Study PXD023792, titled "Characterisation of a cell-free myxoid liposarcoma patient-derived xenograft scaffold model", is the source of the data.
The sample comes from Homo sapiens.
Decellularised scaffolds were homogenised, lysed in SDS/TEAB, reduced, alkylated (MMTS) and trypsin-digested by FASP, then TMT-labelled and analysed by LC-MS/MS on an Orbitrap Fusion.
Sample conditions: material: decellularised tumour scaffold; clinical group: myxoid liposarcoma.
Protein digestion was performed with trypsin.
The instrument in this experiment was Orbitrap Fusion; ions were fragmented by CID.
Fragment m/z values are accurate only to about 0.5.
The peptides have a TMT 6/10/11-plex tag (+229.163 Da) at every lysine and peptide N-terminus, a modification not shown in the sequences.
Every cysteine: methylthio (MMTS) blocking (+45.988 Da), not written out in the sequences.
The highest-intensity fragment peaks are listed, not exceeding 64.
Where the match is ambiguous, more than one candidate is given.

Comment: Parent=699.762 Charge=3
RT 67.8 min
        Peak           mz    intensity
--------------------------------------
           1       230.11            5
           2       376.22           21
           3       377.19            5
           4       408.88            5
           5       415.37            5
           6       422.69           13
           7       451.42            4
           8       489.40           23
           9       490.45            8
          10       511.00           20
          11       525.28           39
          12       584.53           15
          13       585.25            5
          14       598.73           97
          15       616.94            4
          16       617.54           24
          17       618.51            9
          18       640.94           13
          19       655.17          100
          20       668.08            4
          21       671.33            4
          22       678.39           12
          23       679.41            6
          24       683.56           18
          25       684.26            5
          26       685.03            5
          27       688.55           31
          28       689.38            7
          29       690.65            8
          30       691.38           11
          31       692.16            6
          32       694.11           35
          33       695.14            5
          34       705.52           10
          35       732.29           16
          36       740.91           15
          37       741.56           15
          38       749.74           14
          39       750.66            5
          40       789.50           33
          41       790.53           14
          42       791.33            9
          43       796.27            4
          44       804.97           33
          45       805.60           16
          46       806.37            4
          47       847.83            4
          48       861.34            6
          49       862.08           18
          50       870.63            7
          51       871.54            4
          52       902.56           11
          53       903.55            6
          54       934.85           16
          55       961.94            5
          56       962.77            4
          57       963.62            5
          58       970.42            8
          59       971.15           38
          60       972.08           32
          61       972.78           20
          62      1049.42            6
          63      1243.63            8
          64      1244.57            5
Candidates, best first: {"QKEGFFLTAQLK": 0.99}
PTMs: only the fixed ones
Calculated monoisotopic mass: 2096.2602 Da
Bonds covered: 10 of 11
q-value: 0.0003
Source protein: Thrombospondin-2 (THBS2, P35442)
Organism: Homo sapiens
Observed mass: 2096.264 Da
Residues the ladder does not order: K2-E3
What each peak is: 376.22 y(1)+ | 377.19 y(1)+ isotope | 422.69 b(3)++ | 451.42 b(4)++ | 489.40 y(2)+ | 490.45 y(2)+ isotope | 525.28 y(7)++ | 598.73 b(6)++ or y(8)++ | 617.54 y(3)+ | 618.51 y(3)+ isotope | 655.17 b(7)++ | 688.55 y(4)+ | 689.38 y(4)+ isotope | 694.11 precursor-H2O+++ | 705.52 b(8)++ | 740.91 b(9)++ | 789.50 y(5)+ | 790.53 y(5)+ isotope | 804.97 b(10)++ | 870.63 y(11)++ | 902.56 y(6)+ | 903.55 y(6)+ isotope